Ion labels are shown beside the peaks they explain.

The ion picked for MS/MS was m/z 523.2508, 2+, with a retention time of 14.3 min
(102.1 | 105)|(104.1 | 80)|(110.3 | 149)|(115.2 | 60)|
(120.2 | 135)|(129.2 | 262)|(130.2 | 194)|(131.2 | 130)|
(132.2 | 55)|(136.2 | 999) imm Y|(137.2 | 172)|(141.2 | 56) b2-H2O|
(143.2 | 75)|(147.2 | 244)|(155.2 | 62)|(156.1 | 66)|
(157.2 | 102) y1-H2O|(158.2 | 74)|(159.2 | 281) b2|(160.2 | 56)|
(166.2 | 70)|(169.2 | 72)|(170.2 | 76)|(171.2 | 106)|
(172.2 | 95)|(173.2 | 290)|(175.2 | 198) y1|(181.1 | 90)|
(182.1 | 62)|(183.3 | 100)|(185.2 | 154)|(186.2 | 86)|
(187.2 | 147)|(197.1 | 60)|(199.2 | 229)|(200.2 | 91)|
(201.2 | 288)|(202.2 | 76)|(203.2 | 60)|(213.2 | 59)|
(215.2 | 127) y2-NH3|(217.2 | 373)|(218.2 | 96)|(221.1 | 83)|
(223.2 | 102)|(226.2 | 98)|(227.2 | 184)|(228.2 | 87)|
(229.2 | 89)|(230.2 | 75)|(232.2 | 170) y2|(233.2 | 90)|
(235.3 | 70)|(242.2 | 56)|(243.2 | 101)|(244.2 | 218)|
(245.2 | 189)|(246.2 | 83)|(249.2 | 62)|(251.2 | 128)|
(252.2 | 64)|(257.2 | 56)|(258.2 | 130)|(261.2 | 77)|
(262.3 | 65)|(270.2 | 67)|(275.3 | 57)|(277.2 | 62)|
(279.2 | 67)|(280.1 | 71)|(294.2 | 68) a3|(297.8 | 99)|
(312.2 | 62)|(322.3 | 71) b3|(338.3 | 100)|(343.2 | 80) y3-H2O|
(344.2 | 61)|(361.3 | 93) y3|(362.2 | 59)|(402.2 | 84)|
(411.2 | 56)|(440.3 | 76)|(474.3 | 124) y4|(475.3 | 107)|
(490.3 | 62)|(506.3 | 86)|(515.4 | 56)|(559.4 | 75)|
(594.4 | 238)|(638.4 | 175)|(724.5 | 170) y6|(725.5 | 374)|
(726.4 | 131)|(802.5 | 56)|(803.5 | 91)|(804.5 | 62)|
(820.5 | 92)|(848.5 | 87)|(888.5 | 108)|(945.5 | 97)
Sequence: TGYSYLEGR [firm, 98%]
Formula: C46H68N12O16
Calculated mass: 1044.4876 Da
Mass error: -0.6 ppm
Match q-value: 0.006

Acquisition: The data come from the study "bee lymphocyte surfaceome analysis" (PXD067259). Species of origin: Apis mellifera. Conditions of this sample: material: hemocytes; extract: cell-surface tryptic shaving peptides. Protease for the digest: trypsin. Fragmentation was carried out by HCD, with Orbitrap Exploris 240 as the instrument. Fragment masses are of low resolution, good to about 0.5 m/z.